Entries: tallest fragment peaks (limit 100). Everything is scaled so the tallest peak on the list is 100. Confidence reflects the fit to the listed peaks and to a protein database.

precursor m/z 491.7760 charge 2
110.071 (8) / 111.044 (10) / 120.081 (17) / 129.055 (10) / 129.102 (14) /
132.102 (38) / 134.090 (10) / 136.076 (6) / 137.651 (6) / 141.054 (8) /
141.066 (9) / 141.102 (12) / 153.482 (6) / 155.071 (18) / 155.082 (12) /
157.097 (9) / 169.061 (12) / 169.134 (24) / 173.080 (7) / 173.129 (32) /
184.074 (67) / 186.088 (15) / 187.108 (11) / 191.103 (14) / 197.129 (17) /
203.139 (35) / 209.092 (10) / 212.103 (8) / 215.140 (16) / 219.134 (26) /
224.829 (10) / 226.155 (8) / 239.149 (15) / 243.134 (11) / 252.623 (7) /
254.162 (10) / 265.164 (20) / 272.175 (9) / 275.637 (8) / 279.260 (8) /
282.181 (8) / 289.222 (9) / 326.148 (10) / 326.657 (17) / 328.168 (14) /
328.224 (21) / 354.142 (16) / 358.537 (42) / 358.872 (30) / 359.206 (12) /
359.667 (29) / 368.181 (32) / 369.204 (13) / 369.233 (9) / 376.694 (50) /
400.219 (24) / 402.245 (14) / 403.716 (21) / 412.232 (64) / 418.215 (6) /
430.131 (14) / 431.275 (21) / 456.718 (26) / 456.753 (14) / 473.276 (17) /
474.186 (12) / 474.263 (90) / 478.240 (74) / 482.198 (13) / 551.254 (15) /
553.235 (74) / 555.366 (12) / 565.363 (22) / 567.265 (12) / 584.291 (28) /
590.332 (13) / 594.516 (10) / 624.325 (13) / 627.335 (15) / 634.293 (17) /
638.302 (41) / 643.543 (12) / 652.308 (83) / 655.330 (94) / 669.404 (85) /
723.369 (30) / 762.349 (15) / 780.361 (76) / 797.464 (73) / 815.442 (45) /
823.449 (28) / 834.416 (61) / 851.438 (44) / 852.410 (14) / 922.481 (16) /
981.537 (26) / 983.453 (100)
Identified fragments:
- 655.330: b6
- 669.404: y6
- 797.464: y7
- 834.416: b8-NH3
- 376.694: b7++
- 638.302: b6-NH3
- 132.102: y1
- 368.181: b7-NH3++
- 584.291: b5
- 328.224: y3
- 627.335: a6
- 186.088: b2
- 328.168: b6++
- 567.265: b5-NH3
- 555.366: y5
- 169.061: b2-NH3
Assignment: ANQNRAPVL
Reliability: very high
PTMs: none
Elemental formula: C41H71N15O13
Calculated mass: 981.5356 Da
Intensity explained: 25%
Precursor neutral mass: 981.537 Da
Residues whose order the peaks leave open: A1-N2
Another precursor seems to contribute: THDQAVQAL [z=2] - y2 203.139, b3 354.142, b4 482.198, b5 553.235, b6 652.308, b7 780.361

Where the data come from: Taxonomy: Homo sapiens. Digestion enzyme: none used. The instrument in this experiment was Orbitrap Ascend.